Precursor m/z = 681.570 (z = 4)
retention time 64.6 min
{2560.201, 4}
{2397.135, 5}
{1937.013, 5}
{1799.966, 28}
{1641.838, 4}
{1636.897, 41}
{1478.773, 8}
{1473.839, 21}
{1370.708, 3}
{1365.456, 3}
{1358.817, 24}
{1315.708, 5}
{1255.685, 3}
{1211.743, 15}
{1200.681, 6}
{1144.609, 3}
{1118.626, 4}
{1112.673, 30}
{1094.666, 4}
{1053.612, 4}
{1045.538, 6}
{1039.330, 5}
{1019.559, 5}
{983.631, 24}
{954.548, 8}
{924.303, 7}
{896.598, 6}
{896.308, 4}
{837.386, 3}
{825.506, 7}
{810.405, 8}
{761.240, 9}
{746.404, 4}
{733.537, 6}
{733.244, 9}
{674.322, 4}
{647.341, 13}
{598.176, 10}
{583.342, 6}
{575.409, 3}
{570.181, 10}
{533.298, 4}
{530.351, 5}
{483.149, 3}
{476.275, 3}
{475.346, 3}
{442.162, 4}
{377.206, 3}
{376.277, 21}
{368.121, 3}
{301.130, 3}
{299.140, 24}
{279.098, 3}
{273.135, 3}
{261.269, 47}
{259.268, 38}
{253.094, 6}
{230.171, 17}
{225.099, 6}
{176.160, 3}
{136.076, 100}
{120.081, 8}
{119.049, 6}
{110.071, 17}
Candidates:
1. YYDDDDHYYDFVESYK(tmt)K(tmt) 99%
Chemical formula: C121[13C]8H173N23[15N]2O40
Calculated mass: 2722.2481 Da
Cleavages seen: 14 of 16
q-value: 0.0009
Organism: Bacillus subtilis
Precursor neutral mass: 2722.251 Da
Peaks accounted for: 376.277: y(1), 733.537: y(2), 896.598: y(3), 983.631: y(4), 1112.673: y(5), 1211.743: y(6), 1358.817: y(7), 1473.839: y(8), 1636.897: y(9), 1799.966: y(10), 1937.013: y(11), 2397.135: y(15), 2560.201: y(16), 442.162: b(3), 924.303: b(7), 1365.456: b(10), 1094.666: y(5)-18, 299.140: a(2), 896.308: a(7), 225.099: int DH-28, 253.094: int DH, 273.135: int HY-28, 279.098: int YD, 301.130: int HY, 368.121: int DDH, 483.149: int DDDH, 110.071: Imm-H, 120.081: Imm-F, 136.076: Imm-Y, 230.171: whole tag

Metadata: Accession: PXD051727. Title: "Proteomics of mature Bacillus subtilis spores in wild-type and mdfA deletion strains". Species sampled: Bacillus subtilis PY79. Sample conditions: strain: PY79; material: mature spores; extract: high pH reversed-phase peptide fraction; fraction: 2. Digestion enzyme: trypsin. Instrument = Orbitrap Fusion.